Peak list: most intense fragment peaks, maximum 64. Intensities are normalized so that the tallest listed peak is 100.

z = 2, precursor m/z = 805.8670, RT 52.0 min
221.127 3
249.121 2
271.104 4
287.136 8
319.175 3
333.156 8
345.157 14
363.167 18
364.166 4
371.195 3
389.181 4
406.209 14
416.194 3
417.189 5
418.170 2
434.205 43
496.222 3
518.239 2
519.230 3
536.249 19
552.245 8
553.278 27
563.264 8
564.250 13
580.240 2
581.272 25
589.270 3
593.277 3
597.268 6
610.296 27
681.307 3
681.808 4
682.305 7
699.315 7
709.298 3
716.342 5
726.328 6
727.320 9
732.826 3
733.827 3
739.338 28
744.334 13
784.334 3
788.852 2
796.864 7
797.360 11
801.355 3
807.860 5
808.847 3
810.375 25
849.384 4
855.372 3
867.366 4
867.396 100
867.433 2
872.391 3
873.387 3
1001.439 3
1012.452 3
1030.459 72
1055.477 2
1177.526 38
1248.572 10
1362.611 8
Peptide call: FTNAFYGAEGFSGSR 99%
Error: +2.1 ppm; Matched intensity: 86%; Residues whose order the peaks leave open: F1-T2, G13-R15
Identified fragments:
* 867.40 = y9
* 1030.46 = y10
* 434.21 = b4
* 1177.53 = y11
* 739.34 = y7
* 553.28 = y5
* 610.30 = y6
* 581.27 = b5
* 810.38 = y8
* 536.25 = y5-NH3
* 363.17 = b3
* 406.21 = y4
* 345.16 = b3-H2O
* 564.25 = b5-NH3
* 744.33 = b6
* 797.36 = precursor-NH3++
* 1248.57 = y12
* 563.26 = b5-H2O
* 333.16 = internal-NAF
* 287.14 = internal-TNA
* 1362.61 = y13
* 796.86 = precursor-H2O++
* 726.33 = b6-H2O
* 716.34 = a6
* 849.38 = y9-H2O
* 681.81 = y13++
* 389.18 = y4-NH3
* 1001.44 = b9
* 855.37 = b8-NH3
* 589.27 = y11++
* 221.13 = a2
* 1012.45 = y10-H2O
* 416.19 = b4-H2O
* 801.36 = b7
* 496.22 = internal-NAFY
* 319.18 = y3
* 872.39 = b8
* 784.33 = b7-NH3
* 249.12 = b2

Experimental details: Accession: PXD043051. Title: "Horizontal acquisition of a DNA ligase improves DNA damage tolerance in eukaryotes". The sample material stems from Adineta vaga. Conditions of this sample: material: whole animal soluble protein extract. Enzyme used for proteolysis: trypsin. Measurements were performed with timsTOF Pro as the instrument.